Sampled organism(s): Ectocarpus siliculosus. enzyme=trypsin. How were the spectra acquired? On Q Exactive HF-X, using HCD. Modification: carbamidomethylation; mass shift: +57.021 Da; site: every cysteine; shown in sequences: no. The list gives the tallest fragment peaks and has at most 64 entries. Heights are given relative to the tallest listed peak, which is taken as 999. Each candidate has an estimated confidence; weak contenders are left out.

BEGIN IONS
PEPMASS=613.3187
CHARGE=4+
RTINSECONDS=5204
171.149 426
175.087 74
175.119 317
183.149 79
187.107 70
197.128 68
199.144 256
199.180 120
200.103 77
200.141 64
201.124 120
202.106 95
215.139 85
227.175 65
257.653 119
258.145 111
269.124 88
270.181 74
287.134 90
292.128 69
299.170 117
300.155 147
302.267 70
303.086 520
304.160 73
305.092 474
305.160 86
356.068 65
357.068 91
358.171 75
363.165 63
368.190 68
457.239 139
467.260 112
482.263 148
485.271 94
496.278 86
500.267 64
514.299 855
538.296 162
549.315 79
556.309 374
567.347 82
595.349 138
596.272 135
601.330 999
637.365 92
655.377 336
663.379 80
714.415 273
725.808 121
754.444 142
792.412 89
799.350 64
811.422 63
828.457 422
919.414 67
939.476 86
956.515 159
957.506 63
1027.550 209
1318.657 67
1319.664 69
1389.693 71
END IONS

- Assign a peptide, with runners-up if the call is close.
  VVAGASAVVFCASGFAQNLSPIER (almost certain)

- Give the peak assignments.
  * 171.15 = a2
* 175.12 = y1
* 199.14 = b2
* 200.10 = AQ internal
* 201.12 = LS internal
* 257.65 = y4^2
* 258.15 = SAV internal
* 270.18 = b3
* 287.13 = y2-NH3
* 292.13 = SGF internal
* 299.17 = VAGA internal
* 304.16 = y2
* 363.17 = ASGF internal
* 467.26 = b6-H2O
* 485.27 = b6
* 514.30 = y4
* 538.30 = b7-H2O
* 556.31 = b7
* 601.33 = y5
* 637.37 = b8-H2O
* 655.38 = b8
* 714.42 = y6
* 754.44 = b9
* 828.46 = y7
* 956.52 = y8
* 1027.55 = y9

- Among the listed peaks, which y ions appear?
  y1, y2, y4, y5, y6, y7, y8 and y9.